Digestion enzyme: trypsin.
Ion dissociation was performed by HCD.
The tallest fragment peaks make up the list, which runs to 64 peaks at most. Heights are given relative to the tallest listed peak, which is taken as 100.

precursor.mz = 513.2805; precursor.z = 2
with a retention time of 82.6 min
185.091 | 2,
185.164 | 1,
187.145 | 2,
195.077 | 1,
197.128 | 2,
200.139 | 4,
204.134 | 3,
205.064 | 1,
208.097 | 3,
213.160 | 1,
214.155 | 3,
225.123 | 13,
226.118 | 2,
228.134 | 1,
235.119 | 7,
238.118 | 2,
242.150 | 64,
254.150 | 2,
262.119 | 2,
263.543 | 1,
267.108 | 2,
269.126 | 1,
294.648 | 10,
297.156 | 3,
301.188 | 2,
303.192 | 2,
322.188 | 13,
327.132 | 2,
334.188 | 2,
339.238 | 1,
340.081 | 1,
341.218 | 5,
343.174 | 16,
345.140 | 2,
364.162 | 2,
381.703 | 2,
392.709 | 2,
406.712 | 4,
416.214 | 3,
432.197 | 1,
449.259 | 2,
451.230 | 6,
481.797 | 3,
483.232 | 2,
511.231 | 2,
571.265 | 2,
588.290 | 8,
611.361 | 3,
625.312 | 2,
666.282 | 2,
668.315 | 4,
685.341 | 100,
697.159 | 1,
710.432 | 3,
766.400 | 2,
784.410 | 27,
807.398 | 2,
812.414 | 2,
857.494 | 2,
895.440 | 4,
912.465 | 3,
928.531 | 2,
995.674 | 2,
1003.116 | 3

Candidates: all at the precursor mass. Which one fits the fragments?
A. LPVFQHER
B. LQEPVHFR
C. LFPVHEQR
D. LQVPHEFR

D.

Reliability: 99%
Ions assigned: 322.188 y_2; 451.230 y_3; 588.290 y_4; 294.648 y_4^2+; 685.341 y_5; 343.174 y_5^2+; 784.410 y_6; 392.709 y_6^2+; 912.465 y_7; 242.150 b_2; 341.218 b_3; 571.265 y_4-17; 668.315 y_5-17; 766.400 y_6-18; 895.440 y_7-17; 225.123 b_2-17; 214.155 a_2; 197.128 int. VP; 200.139 int. QV-28; 228.134 int. QV; 235.119 int. PH; 267.108 int. HE; 334.188 int. VPH; 364.162 int. PHE; 511.231 int. PHEF